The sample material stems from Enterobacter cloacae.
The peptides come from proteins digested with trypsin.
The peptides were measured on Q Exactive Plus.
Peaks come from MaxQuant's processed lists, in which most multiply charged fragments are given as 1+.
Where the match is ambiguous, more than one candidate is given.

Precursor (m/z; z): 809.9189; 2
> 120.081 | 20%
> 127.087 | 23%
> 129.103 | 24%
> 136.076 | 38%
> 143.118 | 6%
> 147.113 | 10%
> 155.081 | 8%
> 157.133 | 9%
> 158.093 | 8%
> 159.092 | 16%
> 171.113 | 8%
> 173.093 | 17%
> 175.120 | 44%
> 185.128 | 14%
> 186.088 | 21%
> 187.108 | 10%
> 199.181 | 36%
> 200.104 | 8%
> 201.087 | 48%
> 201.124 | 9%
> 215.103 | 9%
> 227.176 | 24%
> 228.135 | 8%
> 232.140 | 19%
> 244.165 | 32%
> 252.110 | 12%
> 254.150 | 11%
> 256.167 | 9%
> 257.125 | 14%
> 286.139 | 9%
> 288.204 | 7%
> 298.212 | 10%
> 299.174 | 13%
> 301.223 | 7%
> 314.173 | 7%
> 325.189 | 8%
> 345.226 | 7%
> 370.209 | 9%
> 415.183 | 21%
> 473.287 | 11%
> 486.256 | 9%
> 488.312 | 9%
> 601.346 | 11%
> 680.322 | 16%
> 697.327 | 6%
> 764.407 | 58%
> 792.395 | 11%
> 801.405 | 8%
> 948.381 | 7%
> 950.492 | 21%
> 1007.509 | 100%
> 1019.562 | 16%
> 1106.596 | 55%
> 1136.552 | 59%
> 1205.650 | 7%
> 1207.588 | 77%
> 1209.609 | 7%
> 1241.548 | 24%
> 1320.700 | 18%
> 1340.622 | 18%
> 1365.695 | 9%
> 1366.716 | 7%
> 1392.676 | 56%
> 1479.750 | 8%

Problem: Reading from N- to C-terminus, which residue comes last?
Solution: Arginine (R)

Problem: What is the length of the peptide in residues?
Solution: Peptide length = 14 residues.

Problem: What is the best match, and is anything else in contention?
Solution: LLGQAEGWYQQLGR (confidence 0.99)

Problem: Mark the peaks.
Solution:
y8 1007.509
y10 1207.588
y9 1136.552
y6 764.407
y12 1392.676
AE internal 201.087
y1 175.120
Y immonium 136.076
a2 199.181
b2 227.176
y7 950.492
GQ internal 186.088
y2 232.140
AE-CO internal 173.093
W immonium 159.092
QQ internal 257.125
LGQ internal 299.174
y5 601.346
y4 473.287
QQL internal 370.209
QA internal 200.104
LG internal 171.113
precursor-NH3++ 801.405
y1-NH3 158.093
y3 345.226
LG-CO internal 143.118